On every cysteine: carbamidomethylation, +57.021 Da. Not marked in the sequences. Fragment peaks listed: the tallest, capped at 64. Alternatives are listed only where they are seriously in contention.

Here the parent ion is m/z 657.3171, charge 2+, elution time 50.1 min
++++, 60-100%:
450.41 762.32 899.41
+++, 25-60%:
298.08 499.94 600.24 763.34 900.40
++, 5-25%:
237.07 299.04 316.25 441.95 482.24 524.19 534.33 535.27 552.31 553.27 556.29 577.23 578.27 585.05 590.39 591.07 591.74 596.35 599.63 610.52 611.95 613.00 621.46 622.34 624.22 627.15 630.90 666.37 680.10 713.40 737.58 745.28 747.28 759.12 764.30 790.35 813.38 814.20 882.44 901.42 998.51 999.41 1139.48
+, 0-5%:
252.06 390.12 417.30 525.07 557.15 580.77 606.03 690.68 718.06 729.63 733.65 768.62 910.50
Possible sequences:
1. DSIVHNACIER [secure]
Formula: C53H88N18O19S; Error: +0.2 ppm; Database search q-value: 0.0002; Protein match: Methionine aminopeptidase 1 (fma1, O59730); Neutral mass: 1312.620 Da
Fragment assignments:
y3 417.30
y4 577.23
y6 762.32
y7 899.41
y7++ 450.41
y8 998.51
y8++ 499.94
y9++ 556.29
y10++ 600.24
b3 316.25
b5 552.31
b6 666.37
b10 1139.48
y6-NH3 745.28
y7-NH3 882.44
b3-H2O 298.08
b5-H2O 534.33
b5 M+1 553.27
y4 M+1 578.27
y6 M+1 763.34
y7 M+1 900.40
y8 M+1 999.41

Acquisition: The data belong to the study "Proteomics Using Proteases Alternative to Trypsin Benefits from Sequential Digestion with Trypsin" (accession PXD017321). The biological source of the sample is Schizosaccharomyces pombe OY26. Sample conditions: strain: oy26; material: whole cell lysate; extract: in-gel digest with AspN. enzyme=Asp-N. Recorded with CID fragmentation (instrument: LTQ Orbitrap Elite). MS2 resolution: low (0.5 m/z tolerance).